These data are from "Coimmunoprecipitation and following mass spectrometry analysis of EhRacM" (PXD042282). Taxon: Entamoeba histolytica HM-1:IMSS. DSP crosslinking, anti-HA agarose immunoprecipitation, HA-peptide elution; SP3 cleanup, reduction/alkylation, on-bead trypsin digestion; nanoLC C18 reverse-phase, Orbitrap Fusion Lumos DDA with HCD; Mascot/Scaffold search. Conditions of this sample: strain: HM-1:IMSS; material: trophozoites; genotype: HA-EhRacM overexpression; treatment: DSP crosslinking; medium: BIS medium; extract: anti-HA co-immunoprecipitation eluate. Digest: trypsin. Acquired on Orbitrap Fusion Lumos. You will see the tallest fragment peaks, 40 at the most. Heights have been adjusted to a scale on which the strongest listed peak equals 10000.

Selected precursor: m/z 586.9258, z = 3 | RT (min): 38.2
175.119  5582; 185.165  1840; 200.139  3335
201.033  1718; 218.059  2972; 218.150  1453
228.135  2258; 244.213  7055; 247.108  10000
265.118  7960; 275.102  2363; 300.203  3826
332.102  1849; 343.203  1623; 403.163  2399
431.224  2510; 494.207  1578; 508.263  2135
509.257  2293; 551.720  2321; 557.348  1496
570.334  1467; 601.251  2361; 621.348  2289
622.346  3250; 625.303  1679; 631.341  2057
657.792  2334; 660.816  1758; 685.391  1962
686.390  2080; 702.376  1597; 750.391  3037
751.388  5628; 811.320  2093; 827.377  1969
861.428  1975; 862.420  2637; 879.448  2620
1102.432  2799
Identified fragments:
175.12: y1 +R
827.38: y7
494.21: y8^2 +C[Carbamidomethyl]
1102.43: y9 +D
551.72: y9^2
601.25: y10^2 +V
657.79: y11^2 +L
218.06: b2 +GC[Carbamidomethyl]
332.10: b3 +N
Candidate: GC[Carbamidomethyl]NILVDC[Carbamidomethyl]SDNHQAR (99%)
Modified residues: carbamidomethylation on C2 and carbamidomethylation on C8; Calculated mass: 1757.7574 Da; Mass error: -1.0 ppm; Matched intensity: 21%; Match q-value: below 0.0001; Source protein: Molybdenum cofactor synthesis protein3, putative (EHI_118040, C4LYY8); Location: 114-128; Organism: Entamoeba histolytica